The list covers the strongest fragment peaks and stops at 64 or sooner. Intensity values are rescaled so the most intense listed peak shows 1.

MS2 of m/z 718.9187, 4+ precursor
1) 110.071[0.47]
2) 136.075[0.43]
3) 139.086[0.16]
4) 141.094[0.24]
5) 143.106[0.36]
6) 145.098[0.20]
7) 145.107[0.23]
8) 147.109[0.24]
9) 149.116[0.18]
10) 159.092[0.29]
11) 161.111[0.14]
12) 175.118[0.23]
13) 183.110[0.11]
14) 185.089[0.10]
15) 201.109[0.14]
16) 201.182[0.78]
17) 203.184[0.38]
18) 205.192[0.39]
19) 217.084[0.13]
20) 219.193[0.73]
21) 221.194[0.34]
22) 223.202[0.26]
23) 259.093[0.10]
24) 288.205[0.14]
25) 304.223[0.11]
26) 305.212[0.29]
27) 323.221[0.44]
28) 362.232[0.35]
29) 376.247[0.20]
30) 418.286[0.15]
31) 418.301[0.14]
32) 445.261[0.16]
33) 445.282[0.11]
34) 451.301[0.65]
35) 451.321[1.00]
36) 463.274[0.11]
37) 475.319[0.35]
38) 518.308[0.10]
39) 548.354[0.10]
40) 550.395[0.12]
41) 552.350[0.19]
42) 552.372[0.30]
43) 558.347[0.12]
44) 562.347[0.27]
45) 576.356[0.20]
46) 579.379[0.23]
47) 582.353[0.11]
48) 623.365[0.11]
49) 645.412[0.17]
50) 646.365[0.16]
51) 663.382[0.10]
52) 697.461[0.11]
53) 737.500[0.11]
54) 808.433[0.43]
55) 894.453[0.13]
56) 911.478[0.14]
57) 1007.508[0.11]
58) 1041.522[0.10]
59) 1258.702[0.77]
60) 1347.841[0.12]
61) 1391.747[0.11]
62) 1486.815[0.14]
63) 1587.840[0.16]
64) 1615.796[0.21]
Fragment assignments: intact tag (305.212), b1 (376.247), y1 (451.321), b2 (463.274), b3-H2O (558.347), y2-NH3 (562.347), b3 (576.356), y2 (579.379), b7 (1347.841)
Putative peptide: [iTRAQ8plex]-ASIPLK[iTRAQ8plex]ELEQFNSDIQK[iTRAQ8plex] (fairly high, 90%)
Modifications: an iTRAQ 8-plex tag on the N-terminus, an iTRAQ 8-plex tag on K6 and an iTRAQ 8-plex tag on K17 | Chemical formula: C108[13C]21H214N31[15N]3O38 | Theoretical neutral mass: 2871.6474 Da | Explained intensity: 16% | Backbone bonds with an ion: 6 of 16 | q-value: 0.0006 | Precursor neutral mass: 2871.646 Da | Stretches of unproven order: P4-E7, L8-I15

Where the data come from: This one is from Felis catus. Recorded for this sample: time: 7 days post-infection. The peptides come from proteins digested with trypsin. For these measurements the instrument was TripleTOF 5600.